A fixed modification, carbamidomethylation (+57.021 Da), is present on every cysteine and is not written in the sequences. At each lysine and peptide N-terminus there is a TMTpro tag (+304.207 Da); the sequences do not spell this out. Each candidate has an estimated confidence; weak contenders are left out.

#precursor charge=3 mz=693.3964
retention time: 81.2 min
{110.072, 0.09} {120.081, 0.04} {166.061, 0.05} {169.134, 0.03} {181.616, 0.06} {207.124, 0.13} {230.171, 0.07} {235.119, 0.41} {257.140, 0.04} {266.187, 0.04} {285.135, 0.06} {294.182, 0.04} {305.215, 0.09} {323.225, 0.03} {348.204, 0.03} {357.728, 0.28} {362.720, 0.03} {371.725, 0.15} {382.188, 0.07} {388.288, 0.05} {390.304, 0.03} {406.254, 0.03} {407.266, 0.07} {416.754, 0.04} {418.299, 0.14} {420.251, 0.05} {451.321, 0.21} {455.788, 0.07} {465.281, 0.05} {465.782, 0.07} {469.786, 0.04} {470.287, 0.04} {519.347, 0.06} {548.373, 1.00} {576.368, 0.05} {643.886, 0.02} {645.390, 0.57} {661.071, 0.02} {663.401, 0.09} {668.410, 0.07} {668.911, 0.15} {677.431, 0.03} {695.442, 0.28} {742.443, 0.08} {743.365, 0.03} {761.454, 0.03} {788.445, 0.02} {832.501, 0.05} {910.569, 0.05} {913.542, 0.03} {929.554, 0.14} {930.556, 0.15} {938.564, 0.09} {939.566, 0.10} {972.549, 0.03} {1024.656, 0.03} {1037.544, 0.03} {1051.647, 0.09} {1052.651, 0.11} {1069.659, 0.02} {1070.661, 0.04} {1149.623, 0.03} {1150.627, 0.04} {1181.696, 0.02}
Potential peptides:
1. LTGS[Phospho]PPVLPHFPK	secure
PTMs: phosphorylation on S4; Intensity explained: 71%; Protein match: GRB2-associated and regulator of MAPK protein 2 (Garem2, Q6PAJ3); Location: 506-518; Protein's organism: Mus musculus
Peaks accounted for: 110.072 = Imm-H, 120.081 = Imm-F, 207.124 = PH-CO internal, 235.119 = PH internal, 257.140 = HF-CO internal, 285.135 = HF internal, 294.182 = PPV internal, 305.215 = cleaved tag, 348.204 = LPH internal, 382.188 = PHF internal, 390.304 = a1, 407.266 = PPVL internal, 416.754 = y4 2+, 418.299 = b1, 451.321 = y1, 465.281 = y5 2+, 519.347 = b2, 548.373 = y2, 576.368 = b3, 645.390 = b4-H3PO4, 668.410 = y9 2+, 677.431 = y3-H2O, 695.442 = y3, 742.443 = b5-H3PO4, 743.365 = b4, 832.501 = y4, 929.554 = y5, 930.556 = y5 isotope, 938.564 = b7-H3PO4, 939.566 = b7-H3PO4 isotope, 1051.647 = b8-H3PO4, 1149.623 = b8, 1150.627 = b8 isotope

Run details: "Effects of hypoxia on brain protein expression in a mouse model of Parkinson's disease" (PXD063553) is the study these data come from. Species: Mus musculus. Recorded for this sample: strain: C57BL/6J; material: substantia nigra; extract: phosphopeptide enrichment (Fe-NTA); method: TMTpro multiplex, Orbitrap LC-MS/MS; mixed conditions: alpha-synuclein monomer or preformed fibril injection, normoxia (21% oxygen) or hypoxia (11% oxygen). The peptides result from digestion with trypsin. Spectra were acquired by HCD fragmentation.